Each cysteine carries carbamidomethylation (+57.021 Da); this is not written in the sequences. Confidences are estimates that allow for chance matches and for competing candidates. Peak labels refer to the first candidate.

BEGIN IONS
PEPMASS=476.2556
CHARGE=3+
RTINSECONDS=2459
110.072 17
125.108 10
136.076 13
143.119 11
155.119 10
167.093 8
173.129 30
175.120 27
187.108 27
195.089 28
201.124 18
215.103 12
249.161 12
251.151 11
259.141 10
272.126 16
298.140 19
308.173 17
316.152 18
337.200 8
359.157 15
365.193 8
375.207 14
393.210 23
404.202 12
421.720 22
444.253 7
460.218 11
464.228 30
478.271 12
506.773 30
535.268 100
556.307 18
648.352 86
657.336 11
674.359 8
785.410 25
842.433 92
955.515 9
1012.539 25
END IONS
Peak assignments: 175.120 is y(1) +R, 464.228 is y(4) +GMT, 535.268 is y(5) +A, 648.352 is y(6) +L, 785.410 is y(7) +H, 393.210 is y(7)(2+), 842.433 is y(8) +G, 421.720 is y(8)(2+), 955.515 is y(9) +I, 1012.539 is y(10) +G, 506.773 is y(10)(2+), 556.307 is y(11)(2+) +V, 657.336 is y(13)(2+) +SD, 201.124 is b(2) +LS, 316.152 is b(3) +D, 259.141 is y(2)-NH3, 298.140 is b(3)-H2O, 173.129 is a(2), 167.093 is int(GH-CO), 187.108 is int(DV-CO), 195.089 is int(GH), 215.103 is int(DV), 251.151 is int(HL), 272.126 is int(DVG), 308.173 is int(IGH), 359.157 is int(SDVG), 365.193 is int(GIGH), 110.072 is imm H
Putative peptide: LSDVGIGHLAGMTR, probability 99%
PTMs: none
Formula: C60H103N19O19S
Calculated mass: 1425.7398 Da
Bonds covered: 11 of 13
Protein match: F-box/LRR-repeat protein 14 (FBXL14, Q8N1E6)
Organism: Homo sapiens
Residues whose order the peaks leave open: G11-T13

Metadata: The sample was taken from Homo sapiens. Peptides were fragmented with HCD.